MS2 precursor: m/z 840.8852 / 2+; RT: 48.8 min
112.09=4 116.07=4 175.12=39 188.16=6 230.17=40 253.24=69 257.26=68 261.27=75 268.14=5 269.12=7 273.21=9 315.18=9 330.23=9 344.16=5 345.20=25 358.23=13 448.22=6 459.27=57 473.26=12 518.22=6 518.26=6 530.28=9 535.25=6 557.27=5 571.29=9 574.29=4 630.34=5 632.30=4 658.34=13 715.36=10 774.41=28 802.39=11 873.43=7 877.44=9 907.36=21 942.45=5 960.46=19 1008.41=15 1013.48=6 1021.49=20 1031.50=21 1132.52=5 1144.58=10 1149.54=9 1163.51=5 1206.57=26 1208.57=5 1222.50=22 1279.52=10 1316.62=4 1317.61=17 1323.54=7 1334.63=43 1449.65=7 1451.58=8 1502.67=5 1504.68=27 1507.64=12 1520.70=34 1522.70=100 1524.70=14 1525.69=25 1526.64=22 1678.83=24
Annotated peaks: 175.12 -> y1 +R; 459.27 -> y4 +GVQ; 574.29 -> y5 +D; 774.41 -> y7 +TV; 1163.51 -> y10 +NC(cam)D; 1323.54 -> y11 +C(cam); 358.23 -> b1 +(tmt)-Q; 518.26 -> b2 +C(cam); 632.30 -> b3 +N; 907.36 -> b5 +C(cam)D; 1008.41 -> b6 +T; 1222.50 -> b8 +VD; 1279.52 -> b9 +G; 557.27 -> y5-NH3; 330.23 -> a1; 112.09 -> imm(R-NH3); 230.17 -> cleaved tag
Candidate peptides: {"(tmt)-QC(cam)NC(cam)DTVDGVQR": 0.99}
PTMs: a TMT 6/10/11-plex tag on the N-terminus, carbamidomethylation on C2 and carbamidomethylation on C4
Calculated mass: 1679.7558 Da
Explained intensity: 25%
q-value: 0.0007
Protein match: Fibrillin 1 (MGAL_10B019865, A0A8B6FAX5)
Taxon: Mytilus galloprovincialis
Residues whose order the peaks leave open: C4-D5, V10-Q11

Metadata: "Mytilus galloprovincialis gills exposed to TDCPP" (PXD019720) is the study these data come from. organism=Mytilus galloprovincialis. Conditions of this sample: run type: fraction series; material: gills; mixed conditions: control, solvent control (acetone) and TDCPP 10 µg/L at 7 and 28 days; extract: high pH reversed-phase peptide fraction; fraction: fraction 1. Proteins were proteolysed with trypsin. MS/MS acquired on LTQ Orbitrap Elite.